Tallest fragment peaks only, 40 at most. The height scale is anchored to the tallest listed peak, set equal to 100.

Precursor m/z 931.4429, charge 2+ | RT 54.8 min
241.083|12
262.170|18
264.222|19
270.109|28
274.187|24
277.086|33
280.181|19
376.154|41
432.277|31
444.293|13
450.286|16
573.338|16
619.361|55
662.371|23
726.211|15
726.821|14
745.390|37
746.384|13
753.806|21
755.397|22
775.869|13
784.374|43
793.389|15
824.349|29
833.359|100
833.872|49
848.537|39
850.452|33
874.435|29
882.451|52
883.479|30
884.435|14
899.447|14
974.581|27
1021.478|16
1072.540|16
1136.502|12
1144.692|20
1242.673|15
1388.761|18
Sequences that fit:
1. M[Oxidation]EVEDGLGS[Phospho]PK[Label:2H(4)]PEEIK[Label:2H(4)] [90%]
Monoisotopic mass: 1860.8668 Da
Error: +2.4 ppm
Backbone bonds with an ion: 7 of 15
Protein match: Mediator of RNA polymerase II transcription subunit 13-like (MED13L, Q71F56)
Location: 915-930
Species: Homo sapiens
Precursor neutral mass: 1860.871 Da
Interpreted peaks:
264.22 → y2
277.09 → b2
376.15 → b3
619.36 → y5
848.54 → y7
882.45 → precursor-H3PO4(2+)
899.45 → precursor-CH4SO(2+)
974.58 → y9-H3PO4
1072.54 → y9
1144.69 → y11-H3PO4
1242.67 → y11
1388.76 → y13-H3PO4

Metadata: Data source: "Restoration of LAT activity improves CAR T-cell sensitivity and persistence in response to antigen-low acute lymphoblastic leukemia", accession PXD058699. The sample under study is from Homo sapiens. Experimental condition: strain: Jurkat (CD22BBz CAR clone) co-incubated with NALM6; material: cells; time: 15 min co-incubation; extract: phosphopeptides (TiO2 and Fe-NTA enrichment); fraction: high pH fraction 6. The proteins were cleaved with trypsin. Fragmentation by HCD; spectra measured on Q Exactive HF-X.